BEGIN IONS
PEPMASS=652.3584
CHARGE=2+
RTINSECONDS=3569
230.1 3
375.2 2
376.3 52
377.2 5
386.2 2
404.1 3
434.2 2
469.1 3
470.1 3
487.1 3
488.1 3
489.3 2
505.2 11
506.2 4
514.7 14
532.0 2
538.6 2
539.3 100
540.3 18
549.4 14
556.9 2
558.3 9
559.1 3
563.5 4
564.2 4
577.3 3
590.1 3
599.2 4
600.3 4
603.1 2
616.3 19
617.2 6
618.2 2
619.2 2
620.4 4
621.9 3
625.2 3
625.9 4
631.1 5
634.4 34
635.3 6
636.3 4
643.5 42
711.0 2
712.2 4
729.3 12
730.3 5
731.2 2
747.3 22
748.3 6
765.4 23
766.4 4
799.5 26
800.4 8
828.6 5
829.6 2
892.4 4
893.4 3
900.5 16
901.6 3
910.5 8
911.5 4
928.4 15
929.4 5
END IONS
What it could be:
1. STSQTFIYK(tmt) (0.98)
Monoisotopic mass: 1302.7023 Da
Error: -0.0 ppm
Matched intensity: 74%
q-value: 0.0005
Organism: Homo sapiens
Explained peaks: 376.3 [y(1)], 377.2 [y(1)+i], 386.2 [b(4)-H2O], 404.1 [b(4)], 487.1 [b(5)-H2O], 505.2 [b(5)], 506.2 [b(5)+i], 514.7 [y(6)²⁺], 539.3 [y(2)], 540.3 [y(2)+i], 549.4 [y(7)-H2O²⁺], 558.3 [y(7)²⁺], 634.4 [y(3)-H2O], 643.5 [prec-H2O²⁺], 747.3 [b(7)-H2O], 765.4 [b(7)], 766.4 [b(7)+i], 799.5 [y(4)], 800.4 [y(4)+i], 900.5 [y(5)], 901.6 [y(5)+i], 910.5 [b(8)-H2O], 928.4 [b(8)], 929.4 [b(8)+i]

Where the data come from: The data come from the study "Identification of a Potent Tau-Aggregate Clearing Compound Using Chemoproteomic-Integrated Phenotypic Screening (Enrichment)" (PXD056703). The sample under study is from Homo sapiens. The sample: strain: SH-SY5Y; material: cell lysate; extract: streptavidin enrichment of probe-labelled proteins. Proteolytic enzyme: trypsin. Run on Orbitrap Fusion Lumos, fragmented with CID. The fragment scans are low resolution (about ±0.5 m/z).